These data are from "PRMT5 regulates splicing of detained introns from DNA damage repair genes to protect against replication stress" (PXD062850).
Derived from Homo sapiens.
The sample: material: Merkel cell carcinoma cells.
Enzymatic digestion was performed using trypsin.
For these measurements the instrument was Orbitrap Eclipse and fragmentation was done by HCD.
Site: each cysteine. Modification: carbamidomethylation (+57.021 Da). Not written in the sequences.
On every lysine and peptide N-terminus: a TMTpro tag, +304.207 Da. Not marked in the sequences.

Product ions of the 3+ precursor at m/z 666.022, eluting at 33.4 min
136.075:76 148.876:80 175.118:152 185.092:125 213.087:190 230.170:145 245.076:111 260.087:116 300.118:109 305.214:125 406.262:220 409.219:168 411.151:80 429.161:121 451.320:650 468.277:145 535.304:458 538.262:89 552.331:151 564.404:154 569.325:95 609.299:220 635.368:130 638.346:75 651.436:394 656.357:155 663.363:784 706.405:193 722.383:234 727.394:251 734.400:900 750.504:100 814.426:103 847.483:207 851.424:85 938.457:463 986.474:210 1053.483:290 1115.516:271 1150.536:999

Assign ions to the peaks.
451.32 y(1) +K, 564.40 y(2) +L, 651.44 y(3) +S, 750.50 y(4) +V, 468.28 b(1) +Y, 569.33 b(2) +T, 656.36 b(3) +S, 727.39 b(4) +A, 814.43 b(5) +S, 986.47 b(7) +GD, 1115.52 b(8) +E, 638.35 b(3)-H2O, 260.09 internal SGD, 136.08 imm(Y), 305.21 tag ion

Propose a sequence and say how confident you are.
YTSASGDEMVSLK
Match probability: 0.99

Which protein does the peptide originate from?
Heat shock protein HSP 90-alpha (HSP90AA1, P07900), residues 466 to 478.

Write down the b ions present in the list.
b1, b2, b3, b4, b5, b7 and b8.

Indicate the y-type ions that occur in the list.
y1, y2, y3 and y4.